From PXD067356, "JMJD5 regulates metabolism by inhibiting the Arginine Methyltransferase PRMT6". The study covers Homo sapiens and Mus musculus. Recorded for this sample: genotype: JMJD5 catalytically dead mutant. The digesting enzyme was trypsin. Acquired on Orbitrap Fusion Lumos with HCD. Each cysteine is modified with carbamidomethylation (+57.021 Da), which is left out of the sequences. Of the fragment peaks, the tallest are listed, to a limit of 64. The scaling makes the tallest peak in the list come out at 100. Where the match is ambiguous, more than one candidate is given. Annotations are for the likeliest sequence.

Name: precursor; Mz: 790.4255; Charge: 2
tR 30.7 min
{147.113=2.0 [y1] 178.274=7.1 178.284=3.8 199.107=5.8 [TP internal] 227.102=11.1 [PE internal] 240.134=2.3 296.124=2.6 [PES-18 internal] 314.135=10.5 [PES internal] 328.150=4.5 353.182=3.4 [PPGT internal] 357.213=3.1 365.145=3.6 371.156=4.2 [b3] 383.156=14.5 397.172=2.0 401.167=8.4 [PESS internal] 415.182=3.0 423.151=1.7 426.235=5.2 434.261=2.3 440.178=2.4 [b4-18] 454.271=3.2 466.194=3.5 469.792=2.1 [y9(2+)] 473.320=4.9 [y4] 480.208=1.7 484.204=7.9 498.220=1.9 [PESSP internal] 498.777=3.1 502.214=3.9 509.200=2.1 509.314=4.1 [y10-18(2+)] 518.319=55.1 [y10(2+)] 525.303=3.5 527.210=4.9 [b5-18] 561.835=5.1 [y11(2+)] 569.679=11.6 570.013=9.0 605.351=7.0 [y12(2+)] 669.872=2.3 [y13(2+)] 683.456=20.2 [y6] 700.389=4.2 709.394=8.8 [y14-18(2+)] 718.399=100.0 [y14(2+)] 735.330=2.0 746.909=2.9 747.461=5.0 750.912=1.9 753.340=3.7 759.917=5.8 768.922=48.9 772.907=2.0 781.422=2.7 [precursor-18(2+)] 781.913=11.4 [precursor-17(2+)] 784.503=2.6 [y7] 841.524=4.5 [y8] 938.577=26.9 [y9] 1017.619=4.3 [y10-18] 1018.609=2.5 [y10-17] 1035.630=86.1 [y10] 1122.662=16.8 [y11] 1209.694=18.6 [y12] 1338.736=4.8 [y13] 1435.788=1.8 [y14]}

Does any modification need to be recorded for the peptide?
Yes, the peptide has carbamylation on the N-terminus.

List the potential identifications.
[Carbamyl]-TPESSPPGTPIGRIK
Confidence in the match: high, 90%

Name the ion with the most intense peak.
m/z 718.399 is y14(2+): the last 14 residues (PESSPPGTPIGRIK), charge 2+.

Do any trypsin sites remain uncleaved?
Uncut after R13; total 1.